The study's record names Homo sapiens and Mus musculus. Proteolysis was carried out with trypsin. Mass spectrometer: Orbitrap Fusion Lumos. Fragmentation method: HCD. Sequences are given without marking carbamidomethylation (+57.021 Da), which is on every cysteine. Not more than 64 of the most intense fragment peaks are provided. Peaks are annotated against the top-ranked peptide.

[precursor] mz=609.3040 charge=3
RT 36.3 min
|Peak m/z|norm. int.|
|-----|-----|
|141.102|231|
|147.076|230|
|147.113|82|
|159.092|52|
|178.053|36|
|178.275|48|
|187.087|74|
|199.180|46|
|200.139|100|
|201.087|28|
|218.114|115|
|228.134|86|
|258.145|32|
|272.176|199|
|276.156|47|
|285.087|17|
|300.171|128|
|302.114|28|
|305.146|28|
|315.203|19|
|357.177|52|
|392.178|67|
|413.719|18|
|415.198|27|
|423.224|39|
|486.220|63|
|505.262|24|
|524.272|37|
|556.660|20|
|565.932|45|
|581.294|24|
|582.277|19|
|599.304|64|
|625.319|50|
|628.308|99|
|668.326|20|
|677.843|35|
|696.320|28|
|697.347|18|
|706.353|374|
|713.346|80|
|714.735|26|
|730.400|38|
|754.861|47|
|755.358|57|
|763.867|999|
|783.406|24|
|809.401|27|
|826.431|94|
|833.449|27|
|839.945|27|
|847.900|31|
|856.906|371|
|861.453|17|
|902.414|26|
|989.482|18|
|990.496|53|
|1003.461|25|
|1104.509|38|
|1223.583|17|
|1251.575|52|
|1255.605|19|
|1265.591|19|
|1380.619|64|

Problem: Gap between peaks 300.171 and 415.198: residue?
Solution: The distance between the peaks is 115.027, which fits the residue mass of aspartate (D), 115.027.

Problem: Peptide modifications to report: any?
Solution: The answer is no.

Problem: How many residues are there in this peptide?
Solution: Residues: 15.

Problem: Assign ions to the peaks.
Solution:
147.113,y1+ +K
276.156,y2+ +E
423.224,y3+ +F
524.272,y4+ +T
625.319,y5+ +T
1255.605,y10+
628.308,y10++
677.843,y11++ +V
706.353,y12++ +G
763.867,y13++ +D
856.906,y14++ +W
300.171,b2+ +LW
415.198,b3+ +D
258.145,y2-H2O+
697.347,y12-H2O++
754.861,y13-H2O++
755.358,y13-NH3++
847.900,y14-H2O++
272.176,a2+
302.114,int(WD)
159.092,immonium W

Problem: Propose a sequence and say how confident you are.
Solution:
  LWDGVSNRCITTFEK [near certain]
Likely also present: NLEELNISSAQ/2 at m/z 609.30, with y1+ 147.076, y2+ 218.114, b2+ 228.134, y3+ 305.146, b3+ 357.177, y4+ 392.178, b4+ 486.220, y5+ 505.262, b5+ 599.304, b6+ 713.346, b7+ 826.431